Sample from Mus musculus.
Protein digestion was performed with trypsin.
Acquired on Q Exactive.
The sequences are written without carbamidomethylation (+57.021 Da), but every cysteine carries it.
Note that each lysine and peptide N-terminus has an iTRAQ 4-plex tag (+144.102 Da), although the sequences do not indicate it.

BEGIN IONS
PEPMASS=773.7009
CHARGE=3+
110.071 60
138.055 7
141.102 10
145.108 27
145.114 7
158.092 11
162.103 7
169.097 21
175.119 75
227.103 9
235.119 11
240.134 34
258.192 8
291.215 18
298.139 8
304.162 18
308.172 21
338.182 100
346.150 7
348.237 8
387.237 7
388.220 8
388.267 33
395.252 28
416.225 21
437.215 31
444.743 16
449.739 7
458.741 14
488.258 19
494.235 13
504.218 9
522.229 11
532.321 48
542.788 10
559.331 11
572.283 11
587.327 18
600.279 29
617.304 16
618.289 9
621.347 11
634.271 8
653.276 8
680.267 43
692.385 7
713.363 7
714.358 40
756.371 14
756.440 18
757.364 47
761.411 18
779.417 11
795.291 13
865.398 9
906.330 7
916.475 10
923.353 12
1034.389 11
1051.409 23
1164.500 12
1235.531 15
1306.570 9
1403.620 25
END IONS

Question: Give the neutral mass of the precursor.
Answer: 2318.081 Da, obtained as 3 × (m/z − 1.00728).

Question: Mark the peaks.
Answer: 175.119 is y1, 304.162 is y2, 680.267 is y5, 795.291 is y6, 923.353 is y7, 1051.409 is y8, 1164.500 is y9, 1235.531 is y10, 1306.570 is y11, 1403.620 is y12, 258.192 is b1, 395.252 is b2, 621.347 is b4, 692.385 is b5, 779.417 is b6, 916.475 is b7, 458.741 is b7^2, 542.788 is b9^2, 158.092 is y1-NH3, 906.330 is y7-NH3, 1034.389 is y8-NH3, 761.411 is b6-H2O, 449.739 is b7-H2O^2, 240.134 is int. PAA, 298.139 is int. PEA, 522.229 is int. PEASH, 110.071 is immonium H, 145.108 is tag ion

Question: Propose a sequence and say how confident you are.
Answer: IHPEASHPAAIQQDSCEER
Certainty: 99%
Also possible: none